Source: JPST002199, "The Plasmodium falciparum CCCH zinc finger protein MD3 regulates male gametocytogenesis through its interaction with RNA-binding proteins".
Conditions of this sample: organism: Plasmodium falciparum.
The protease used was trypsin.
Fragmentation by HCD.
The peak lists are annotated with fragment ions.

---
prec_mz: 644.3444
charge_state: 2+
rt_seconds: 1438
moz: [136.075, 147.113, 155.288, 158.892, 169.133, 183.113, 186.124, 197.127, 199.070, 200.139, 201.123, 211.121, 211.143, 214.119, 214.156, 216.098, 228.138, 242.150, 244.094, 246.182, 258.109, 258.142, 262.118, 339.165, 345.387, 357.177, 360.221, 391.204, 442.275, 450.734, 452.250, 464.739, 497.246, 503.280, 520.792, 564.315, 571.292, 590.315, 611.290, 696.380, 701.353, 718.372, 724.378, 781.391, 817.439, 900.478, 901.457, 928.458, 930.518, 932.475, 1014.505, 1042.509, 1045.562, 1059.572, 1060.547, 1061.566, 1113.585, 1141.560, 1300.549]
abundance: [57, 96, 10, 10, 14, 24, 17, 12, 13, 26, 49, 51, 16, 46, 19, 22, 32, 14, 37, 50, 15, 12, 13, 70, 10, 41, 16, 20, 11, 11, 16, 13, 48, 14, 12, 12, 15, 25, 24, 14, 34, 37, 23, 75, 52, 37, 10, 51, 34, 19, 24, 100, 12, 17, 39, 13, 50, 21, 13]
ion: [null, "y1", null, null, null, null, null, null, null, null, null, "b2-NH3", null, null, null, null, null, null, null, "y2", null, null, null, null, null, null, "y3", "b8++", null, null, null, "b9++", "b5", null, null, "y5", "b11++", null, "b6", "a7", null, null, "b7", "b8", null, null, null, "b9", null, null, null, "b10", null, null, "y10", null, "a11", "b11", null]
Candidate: ARPGDNIGFNVK
Conf.: high
Competing matches: none
Mods: none | Elemental formula: C56H90N18O17 | Theoretical neutral mass: 1286.6731 Da | Precursor error: +0.9 ppm | Backbone bonds with an ion: 8 of 11 | Measured neutral mass: 1286.674 Da | Peptide ends: one end was not made by the enzyme | Residues the ladder does not order: A1-R2, P3-D5